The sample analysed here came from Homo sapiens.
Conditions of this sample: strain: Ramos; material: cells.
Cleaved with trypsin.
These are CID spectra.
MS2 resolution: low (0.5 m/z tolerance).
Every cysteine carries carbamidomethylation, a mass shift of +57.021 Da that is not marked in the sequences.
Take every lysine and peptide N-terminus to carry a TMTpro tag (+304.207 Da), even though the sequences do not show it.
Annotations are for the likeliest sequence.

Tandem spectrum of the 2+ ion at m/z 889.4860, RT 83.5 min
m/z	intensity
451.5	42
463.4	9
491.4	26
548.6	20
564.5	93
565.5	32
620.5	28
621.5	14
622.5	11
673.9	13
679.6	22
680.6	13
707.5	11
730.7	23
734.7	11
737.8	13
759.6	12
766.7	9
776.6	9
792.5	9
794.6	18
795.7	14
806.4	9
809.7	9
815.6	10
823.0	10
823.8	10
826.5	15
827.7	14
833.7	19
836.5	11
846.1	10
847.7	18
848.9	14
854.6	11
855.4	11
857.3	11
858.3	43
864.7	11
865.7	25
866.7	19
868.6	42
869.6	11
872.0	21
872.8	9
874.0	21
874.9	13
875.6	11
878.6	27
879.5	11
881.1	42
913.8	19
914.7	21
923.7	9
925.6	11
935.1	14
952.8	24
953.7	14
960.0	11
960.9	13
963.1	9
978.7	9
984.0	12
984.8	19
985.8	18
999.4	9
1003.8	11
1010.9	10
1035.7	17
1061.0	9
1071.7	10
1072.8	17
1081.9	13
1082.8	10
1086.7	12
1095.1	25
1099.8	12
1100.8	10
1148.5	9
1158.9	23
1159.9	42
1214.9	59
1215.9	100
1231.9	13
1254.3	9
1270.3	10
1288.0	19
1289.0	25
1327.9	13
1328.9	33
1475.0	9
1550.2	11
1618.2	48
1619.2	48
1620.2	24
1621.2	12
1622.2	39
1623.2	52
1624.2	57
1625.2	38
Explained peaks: 451.5 is y1, 463.4 is a1, 491.4 is b1, 564.5 is y2, 565.5 is y2 isotope, 620.5 is b2, 621.5 is b2 isotope, 679.6 is y3, 707.5 is b3, 776.6 is b4-H2O, 794.6 is b4, 826.5 is y4, 913.8 is y5, 984.8 is y6, 1071.7 is y7, 1158.9 is y8, 1288.0 is y9
Best candidate: WESSASFDLK (99%)
Formula: C69[13C]14H126N14[15N]4O24
Explained intensity: 20%
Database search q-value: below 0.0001
From protein: Rho guanine nucleotide exchange factor 18 (ARHGEF18, Q6ZSZ5)
Protein positions: 1259-1268
Species: Homo sapiens
Measured neutral mass: 1776.957 Da
Residues the ladder does not order: none